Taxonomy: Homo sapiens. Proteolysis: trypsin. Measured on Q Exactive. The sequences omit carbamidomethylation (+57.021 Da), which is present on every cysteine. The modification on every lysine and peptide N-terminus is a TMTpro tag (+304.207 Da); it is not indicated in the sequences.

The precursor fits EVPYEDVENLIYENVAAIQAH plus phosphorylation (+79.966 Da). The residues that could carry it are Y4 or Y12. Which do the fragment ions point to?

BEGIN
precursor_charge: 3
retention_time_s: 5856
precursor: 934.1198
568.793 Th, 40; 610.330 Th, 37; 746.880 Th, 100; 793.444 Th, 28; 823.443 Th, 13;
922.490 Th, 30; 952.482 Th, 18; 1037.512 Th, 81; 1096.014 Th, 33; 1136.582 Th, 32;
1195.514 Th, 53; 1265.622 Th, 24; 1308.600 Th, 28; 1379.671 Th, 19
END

The observation of b6 at 1037.512, b7 at 1136.582 and y10 at 1195.514 is consistent with Y12 and inconsistent with Y4. Result: site Y12, EVPYEDVENLIY(ph)ENVAAIQAH.

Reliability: confident, 99%
Labelled peaks: y6 = 610.330, y8 = 823.443, y9 = 952.482, y10 = 1195.514, y11 = 1308.600, b4 = 793.444, b5 = 922.490, b6 = 1037.512, b7 = 1136.582, b8 = 1265.622, b9 = 1379.671